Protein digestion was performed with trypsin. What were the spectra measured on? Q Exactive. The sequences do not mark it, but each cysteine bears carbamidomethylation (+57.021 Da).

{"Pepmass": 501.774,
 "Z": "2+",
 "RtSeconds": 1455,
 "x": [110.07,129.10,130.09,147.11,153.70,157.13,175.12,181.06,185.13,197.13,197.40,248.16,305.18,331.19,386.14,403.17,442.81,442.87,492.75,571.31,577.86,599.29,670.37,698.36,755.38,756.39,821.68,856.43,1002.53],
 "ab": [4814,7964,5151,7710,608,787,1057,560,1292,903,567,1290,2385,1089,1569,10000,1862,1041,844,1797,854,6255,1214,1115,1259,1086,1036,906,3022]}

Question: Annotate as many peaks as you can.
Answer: 147.11 [y1 +K], 248.16 [y2 +T], 305.18 [y3 +G], 403.17 [b3 +RMD], 599.29 [b5 +PV], 698.36 [b6 +V], 755.38 [b7 +G], 856.43 [b8 +T], 129.10 [y1-H2O], 130.09 [y1-NH3], 386.14 [b3-NH3], 670.37 [a6], 1002.53 [p], 197.13 [int PV]

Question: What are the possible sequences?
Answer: {"RMDPVVGTK": 0.99}

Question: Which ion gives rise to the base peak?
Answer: The peak at m/z 403.17 is the ion b3, which here means the first 3 residues (RMD), charge 1+.

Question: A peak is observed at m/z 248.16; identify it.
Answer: The ion at m/z 248.16 is y2, corresponding to the last 2 residues (TK), charge 1+.

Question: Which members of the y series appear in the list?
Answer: y1, y2 and y3.